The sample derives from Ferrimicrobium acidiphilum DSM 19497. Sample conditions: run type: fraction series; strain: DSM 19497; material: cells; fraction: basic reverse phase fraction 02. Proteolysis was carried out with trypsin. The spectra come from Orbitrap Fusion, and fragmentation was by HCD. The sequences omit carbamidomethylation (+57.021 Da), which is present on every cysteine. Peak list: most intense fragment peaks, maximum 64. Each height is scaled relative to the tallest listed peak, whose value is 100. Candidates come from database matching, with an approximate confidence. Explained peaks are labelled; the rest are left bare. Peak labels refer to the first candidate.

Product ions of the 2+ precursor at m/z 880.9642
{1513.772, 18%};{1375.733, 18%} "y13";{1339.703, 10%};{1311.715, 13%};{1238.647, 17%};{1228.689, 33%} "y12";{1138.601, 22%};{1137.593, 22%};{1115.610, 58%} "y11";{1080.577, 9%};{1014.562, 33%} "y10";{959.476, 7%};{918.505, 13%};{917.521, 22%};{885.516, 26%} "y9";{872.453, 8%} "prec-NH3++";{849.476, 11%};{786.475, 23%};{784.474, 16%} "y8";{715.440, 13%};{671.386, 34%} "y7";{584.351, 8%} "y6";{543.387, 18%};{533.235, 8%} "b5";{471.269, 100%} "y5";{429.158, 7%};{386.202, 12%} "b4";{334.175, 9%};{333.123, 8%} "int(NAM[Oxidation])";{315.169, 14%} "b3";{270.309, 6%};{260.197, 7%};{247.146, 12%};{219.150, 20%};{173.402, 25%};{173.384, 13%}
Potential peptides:
1. SINAM[Oxidation]LTETISIPGAAR 0.99
Modified residues: oxidation on M5
Formula: C74H129N21O26S
Precursor mass error: +0.0 ppm
Intensity explained: 54%
Cleavages seen: 10 of 16
Protein: Lipoprotein LprG (FEAC_11590, A0A0D8FUR9)
Residues: 89-105
Taxon: Ferrimicrobium acidiphilum
Order not fixed by the main ion series: S1-N3, P13-R17